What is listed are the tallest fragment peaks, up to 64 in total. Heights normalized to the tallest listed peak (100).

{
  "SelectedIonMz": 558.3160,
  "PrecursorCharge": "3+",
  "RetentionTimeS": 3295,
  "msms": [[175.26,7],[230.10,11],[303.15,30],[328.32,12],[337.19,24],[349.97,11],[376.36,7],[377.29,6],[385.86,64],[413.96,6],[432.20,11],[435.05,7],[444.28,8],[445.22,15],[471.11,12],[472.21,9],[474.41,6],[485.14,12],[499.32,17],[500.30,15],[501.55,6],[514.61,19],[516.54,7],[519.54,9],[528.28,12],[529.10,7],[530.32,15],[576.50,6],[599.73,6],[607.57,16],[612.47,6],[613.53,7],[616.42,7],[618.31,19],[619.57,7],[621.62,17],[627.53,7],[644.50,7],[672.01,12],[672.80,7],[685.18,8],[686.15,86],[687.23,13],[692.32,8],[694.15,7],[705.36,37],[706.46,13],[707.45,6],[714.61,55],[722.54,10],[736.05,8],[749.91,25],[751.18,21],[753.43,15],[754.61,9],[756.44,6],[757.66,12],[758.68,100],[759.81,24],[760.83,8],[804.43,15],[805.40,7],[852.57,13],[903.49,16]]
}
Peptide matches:
1. [TMT6plex]-GVIRDVVSWEGAR (0.99)
Elemental formula: C71[13C]4H122N21[15N]O21; Theoretical neutral mass: 1671.9259 Da; Precursor error: +0.1 ppm; Matched intensity: 50%; Backbone bonds with an ion: 12 of 12; Species: Pelagomonas calceolata; Residues the ladder does not order: none
What each peak is:
m/z 175.26: y1
m/z 303.15: y3
m/z 328.32: b4++
m/z 385.86: b5++
m/z 432.20: y4
m/z 485.14: b7++
m/z 499.32: b3
m/z 519.54: b8-H2O++
m/z 528.28: b8++
m/z 612.47: b9-H2O++
m/z 618.31: y5
m/z 621.62: b9++
m/z 644.50: y11++
m/z 686.15: b10++
m/z 694.15: y12++
m/z 705.36: y6
m/z 706.46: y6 M+1
m/z 714.61: b11++
m/z 749.91: b12++
m/z 753.43: b5-NH3
m/z 754.61: b5-NH3 M+1
m/z 804.43: y7
m/z 805.40: y7 M+1
m/z 903.49: y8

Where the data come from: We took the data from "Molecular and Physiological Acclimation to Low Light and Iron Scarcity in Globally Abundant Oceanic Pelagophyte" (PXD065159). The sample was obtained from Pelagomonas calceolata. Sample details: strain: CCMP1756; material: cells; medium: Aquil synthetic seawater; mixed conditions: iron replete, deplete and resupply at high and low light, day and night, plus pooled reference; fraction: 3. Digestion of the proteins employed trypsin. Acquisition: CID on LTQ Orbitrap Velos. Fragment masses are of low resolution, good to about 0.5 m/z.